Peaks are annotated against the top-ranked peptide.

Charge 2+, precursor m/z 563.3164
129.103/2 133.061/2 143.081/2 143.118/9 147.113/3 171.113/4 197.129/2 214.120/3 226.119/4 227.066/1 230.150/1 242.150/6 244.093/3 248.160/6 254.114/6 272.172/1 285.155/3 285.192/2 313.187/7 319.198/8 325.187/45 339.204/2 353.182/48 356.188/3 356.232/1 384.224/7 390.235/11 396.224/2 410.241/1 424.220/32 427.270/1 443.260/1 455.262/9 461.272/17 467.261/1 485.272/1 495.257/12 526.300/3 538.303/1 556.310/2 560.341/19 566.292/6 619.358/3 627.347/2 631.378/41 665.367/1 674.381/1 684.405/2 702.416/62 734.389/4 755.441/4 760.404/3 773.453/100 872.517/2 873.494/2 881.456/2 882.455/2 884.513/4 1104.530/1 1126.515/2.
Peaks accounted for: y1 +K at 147.113, y2 +T at 248.160, y3 +A at 319.198, y4 +A at 390.235, y5 +A at 461.272, y6 +V at 560.341, y7 +A at 631.378, y8 +A at 702.416, y9 +A at 773.453, y10 +V at 872.517, b3 +[-17.0265]-QAA at 254.114, b4 +V at 353.182, b5 +A at 424.220, b6 +A at 495.257, b7 +A at 566.292, b8 +V at 665.367, y1-H2O at 129.103, y2-H2O at 230.150, y5-H2O at 443.260, y8-H2O at 684.405, y9-H2O at 755.441, a3 at 226.119, a4 at 325.187, a5 at 396.224, a6 at 467.261, a7 at 538.303, int AA at 143.081, int AV-CO at 143.118, int AV at 171.113, int AAA at 214.120, int AAV at 242.150, int AAVA at 313.187
Rank 1: [-17.0265]-QAAVAAAVAAATK 0.99
Mods: cyclisation to pyroglutamate on the N-terminus
Chemical formula: C49H84N14O16
Matched intensity: 87%
Backbone bonds with an ion: 10 of 12
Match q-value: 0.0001
Observed mass: 1124.618 Da

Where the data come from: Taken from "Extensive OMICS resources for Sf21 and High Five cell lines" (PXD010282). Organisms in this study: Spodoptera frugiperda and Trichoplusia ni. The sample: strain: High Five; material: cells; extract: tryptic peptides, high pH reversed-phase prefractionated; method: MaxQuant Andromeda peak list, HCD FTMS. enzyme=trypsin. Multiply charged fragments may be listed at their singly charged m/z, since the data were charge-deconvoluted.